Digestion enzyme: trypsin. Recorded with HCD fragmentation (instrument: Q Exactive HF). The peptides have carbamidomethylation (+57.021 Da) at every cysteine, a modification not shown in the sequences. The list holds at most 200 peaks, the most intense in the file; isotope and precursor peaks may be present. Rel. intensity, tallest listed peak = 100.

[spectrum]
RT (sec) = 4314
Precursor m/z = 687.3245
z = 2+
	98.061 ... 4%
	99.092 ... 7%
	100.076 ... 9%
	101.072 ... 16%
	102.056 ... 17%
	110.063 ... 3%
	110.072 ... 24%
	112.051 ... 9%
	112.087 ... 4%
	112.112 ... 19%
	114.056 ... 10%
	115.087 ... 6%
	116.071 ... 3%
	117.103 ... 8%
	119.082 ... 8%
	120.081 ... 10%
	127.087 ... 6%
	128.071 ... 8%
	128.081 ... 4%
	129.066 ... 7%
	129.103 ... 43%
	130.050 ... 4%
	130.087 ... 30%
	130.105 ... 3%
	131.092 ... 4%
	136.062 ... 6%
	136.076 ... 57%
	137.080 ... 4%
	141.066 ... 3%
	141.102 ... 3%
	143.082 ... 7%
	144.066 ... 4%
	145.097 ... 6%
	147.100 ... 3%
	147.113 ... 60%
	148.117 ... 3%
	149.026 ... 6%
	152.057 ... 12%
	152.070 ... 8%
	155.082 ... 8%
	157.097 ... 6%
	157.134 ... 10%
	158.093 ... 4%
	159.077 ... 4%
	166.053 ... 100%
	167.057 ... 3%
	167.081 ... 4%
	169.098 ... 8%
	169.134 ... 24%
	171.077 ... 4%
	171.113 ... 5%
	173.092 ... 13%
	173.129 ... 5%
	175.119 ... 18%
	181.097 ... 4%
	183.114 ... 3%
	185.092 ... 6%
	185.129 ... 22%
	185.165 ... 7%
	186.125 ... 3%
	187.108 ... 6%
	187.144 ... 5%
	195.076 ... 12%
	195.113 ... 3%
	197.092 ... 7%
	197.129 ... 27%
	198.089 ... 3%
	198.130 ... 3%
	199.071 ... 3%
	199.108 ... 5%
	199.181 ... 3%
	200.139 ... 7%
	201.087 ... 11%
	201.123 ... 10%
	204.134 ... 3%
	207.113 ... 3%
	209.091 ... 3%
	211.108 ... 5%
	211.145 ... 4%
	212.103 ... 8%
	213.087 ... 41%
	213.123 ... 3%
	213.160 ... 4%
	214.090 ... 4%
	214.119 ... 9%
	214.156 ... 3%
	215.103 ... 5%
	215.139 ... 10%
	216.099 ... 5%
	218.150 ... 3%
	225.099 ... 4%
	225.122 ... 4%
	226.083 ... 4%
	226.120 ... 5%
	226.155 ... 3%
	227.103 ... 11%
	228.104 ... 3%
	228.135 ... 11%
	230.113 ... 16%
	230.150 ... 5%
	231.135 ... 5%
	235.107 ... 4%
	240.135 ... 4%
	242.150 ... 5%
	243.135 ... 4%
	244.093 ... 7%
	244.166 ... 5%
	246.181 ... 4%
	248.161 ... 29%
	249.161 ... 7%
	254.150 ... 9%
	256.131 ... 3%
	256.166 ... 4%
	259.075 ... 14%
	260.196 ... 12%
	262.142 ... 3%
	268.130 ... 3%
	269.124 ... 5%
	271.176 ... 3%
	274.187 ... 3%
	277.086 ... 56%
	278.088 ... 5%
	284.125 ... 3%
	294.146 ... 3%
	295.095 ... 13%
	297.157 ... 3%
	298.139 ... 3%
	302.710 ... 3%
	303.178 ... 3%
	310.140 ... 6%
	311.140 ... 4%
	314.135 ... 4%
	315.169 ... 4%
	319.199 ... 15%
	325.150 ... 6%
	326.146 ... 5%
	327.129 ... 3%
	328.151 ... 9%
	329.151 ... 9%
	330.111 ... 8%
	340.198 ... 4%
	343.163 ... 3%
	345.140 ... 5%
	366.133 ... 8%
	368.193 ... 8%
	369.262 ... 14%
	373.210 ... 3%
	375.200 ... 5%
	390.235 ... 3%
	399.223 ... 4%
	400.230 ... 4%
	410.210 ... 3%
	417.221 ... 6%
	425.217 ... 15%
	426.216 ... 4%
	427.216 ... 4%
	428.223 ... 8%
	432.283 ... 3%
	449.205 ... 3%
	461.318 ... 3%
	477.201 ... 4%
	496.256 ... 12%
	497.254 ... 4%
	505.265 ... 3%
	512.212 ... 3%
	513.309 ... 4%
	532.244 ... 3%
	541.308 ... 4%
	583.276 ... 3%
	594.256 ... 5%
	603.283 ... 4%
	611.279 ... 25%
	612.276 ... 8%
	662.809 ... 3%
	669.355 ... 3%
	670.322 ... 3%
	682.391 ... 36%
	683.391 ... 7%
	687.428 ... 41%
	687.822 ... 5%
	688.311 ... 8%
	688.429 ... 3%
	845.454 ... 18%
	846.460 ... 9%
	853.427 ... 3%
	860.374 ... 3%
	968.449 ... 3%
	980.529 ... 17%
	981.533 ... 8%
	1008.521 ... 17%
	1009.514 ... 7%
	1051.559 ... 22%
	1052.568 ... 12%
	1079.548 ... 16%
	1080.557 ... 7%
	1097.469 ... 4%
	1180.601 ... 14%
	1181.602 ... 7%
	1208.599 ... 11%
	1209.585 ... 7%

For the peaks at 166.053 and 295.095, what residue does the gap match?
The two peaks differ by 129.042; this matches glutamate (E), residue mass 129.043.

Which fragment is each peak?
166.053 y1, 295.095 y2, 366.133 y3, 213.160 b2, 369.262 b3, 682.391 b6, 845.454 b7, 1008.521 b8, 1079.548 b9, 1208.599 b10, 277.086 y2-H2O, 496.256 b8-NH3++, 185.165 a2, 980.529 a8, 1051.559 a9, 1180.601 a10, 314.135 PTD internal, 477.201 PTDY internal, 102.056 imm. E, 112.087 imm. R-NH3, 136.076 imm. Y, 137.080 imm. Y isotope, 167.057 y1 isotope, 278.088 y2-H2O isotope, 683.391 b6 isotope, 846.460 b7 isotope, 981.533 a8 isotope, 1052.568 a9 isotope, 1080.557 b9 isotope, 1181.602 a10 isotope

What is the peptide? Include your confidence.
VLRPTDYYAEM(ox) 99%